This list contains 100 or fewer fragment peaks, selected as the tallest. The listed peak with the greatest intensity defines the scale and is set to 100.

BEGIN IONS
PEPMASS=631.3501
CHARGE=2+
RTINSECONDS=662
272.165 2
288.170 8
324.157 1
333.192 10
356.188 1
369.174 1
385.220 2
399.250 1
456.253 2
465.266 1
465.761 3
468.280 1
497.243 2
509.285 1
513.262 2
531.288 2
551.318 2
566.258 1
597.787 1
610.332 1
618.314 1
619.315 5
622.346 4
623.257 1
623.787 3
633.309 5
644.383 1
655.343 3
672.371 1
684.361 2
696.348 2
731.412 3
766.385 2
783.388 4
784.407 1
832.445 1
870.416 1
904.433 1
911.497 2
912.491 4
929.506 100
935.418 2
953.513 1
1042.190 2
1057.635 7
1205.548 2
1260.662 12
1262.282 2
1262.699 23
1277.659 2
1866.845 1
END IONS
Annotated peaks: 618.314 is y5, 832.445 is y7, 929.506 is y8, 333.192 is b2, 531.288 is b4, 644.383 is b5, 731.412 is b6, 385.220 is y3-18, 911.497 is y8-18, 912.491 is y8-17, 456.253 is y8-18(2+), 622.346 is p-18(2+), 655.343 is internal PTLSQQ
Match: [Carbamidomethyl]-FKPTLSQQQK
Confidence: low
Could also be: FK[Carbamidomethyl]PTLSQQQK [very low]
Observed mass: 1260.686 Da

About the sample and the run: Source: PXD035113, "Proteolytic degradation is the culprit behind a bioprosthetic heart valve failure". Derived from Homo sapiens. Digestion of the proteins employed trypsin. Instrument = maXis.